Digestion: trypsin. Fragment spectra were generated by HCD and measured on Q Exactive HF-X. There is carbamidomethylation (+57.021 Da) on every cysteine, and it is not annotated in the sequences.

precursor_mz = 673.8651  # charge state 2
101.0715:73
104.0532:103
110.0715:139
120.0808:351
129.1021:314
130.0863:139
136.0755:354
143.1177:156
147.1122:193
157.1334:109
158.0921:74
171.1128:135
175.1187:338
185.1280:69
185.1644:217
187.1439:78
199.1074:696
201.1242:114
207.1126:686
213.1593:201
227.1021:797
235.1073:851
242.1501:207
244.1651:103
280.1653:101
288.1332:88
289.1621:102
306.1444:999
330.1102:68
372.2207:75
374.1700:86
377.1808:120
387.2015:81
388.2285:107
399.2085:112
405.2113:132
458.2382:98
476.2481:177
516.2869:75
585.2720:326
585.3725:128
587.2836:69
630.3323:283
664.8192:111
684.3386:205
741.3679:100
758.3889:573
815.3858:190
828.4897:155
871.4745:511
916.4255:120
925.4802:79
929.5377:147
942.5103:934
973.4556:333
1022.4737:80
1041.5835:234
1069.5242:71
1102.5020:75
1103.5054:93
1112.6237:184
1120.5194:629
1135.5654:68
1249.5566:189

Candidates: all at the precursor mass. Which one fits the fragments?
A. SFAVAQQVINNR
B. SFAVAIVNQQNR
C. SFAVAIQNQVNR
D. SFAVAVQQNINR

C, which is SFAVAIQNQVNR. The matched b and y ions number 11 for A, 11 for B, 14 for C and 11 for D.

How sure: 99%
Ion assignments: immonium Q = 101.0715; immonium F = 120.0808; int. AV-28 = 143.1177; int. AI-28 = 157.1334; y1-17 = 158.0921; int. AV = 171.1128; y1 = 175.1187; int. AI = 185.1280; a2 = 207.1126; b2 = 235.1073; int. IQ = 242.1501; b3-18 = 288.1332; y2 = 289.1621; b3 = 306.1444; b4-18 = 387.2015; y3 = 388.2285; b4 = 405.2113; b5-18 = 458.2382; b5 = 476.2481; y4 = 516.2869; y5 = 630.3323; y6-17 = 741.3679; y6 = 758.3889; y7 = 871.4745; y8-17 = 925.4802; y8 = 942.5103; y9 = 1041.5835; y10 = 1112.6237